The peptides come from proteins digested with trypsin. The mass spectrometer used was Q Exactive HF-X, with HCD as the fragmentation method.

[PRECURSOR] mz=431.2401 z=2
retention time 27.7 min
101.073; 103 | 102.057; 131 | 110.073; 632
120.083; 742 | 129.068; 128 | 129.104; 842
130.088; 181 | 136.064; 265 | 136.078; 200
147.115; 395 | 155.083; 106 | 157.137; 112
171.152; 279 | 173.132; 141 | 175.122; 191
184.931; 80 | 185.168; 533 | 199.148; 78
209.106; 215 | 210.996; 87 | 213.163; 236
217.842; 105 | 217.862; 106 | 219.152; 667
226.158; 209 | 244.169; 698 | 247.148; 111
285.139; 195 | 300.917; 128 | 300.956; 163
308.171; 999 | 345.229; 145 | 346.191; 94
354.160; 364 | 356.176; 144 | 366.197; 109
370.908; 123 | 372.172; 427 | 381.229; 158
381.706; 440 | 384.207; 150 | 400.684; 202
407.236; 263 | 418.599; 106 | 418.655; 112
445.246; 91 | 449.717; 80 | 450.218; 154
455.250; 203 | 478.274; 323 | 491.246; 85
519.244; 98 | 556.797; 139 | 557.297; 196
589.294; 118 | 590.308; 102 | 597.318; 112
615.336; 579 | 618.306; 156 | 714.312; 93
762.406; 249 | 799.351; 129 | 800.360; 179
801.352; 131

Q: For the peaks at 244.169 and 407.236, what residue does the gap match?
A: Between the peaks lies a gap of 163.067, matching tyrosine (Y), for which the residue mass is 163.063.

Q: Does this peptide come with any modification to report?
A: No modification to report.

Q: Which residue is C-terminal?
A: K = lysine.

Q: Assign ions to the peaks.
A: y1 147.115 | y2 244.169 | y3 407.236 | y4 478.274 | y5 615.336 | y5^2 308.171 | y6 762.406 | y6^2 381.706 | b2 247.148 | b3 384.207 | b4 455.250 | y1-H2O 129.104 | y1-NH3 130.088 | y2-H2O 226.158 | b3-H2O 366.197 | a2 219.152 | internal HA 209.106 | internal FH 285.139 | internal FHA 356.176 | internal HAY 372.172 | internal FHAY 519.244 | imm H 110.073 | imm F 120.083 | imm Y 136.078

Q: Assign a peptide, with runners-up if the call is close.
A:
* VFHAYPK, 99%

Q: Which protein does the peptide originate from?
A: Carbonic anhydrase (BTBSAS_10144, A0A1D2KNE6, Brochothrix thermosphacta), residues 74 to 80.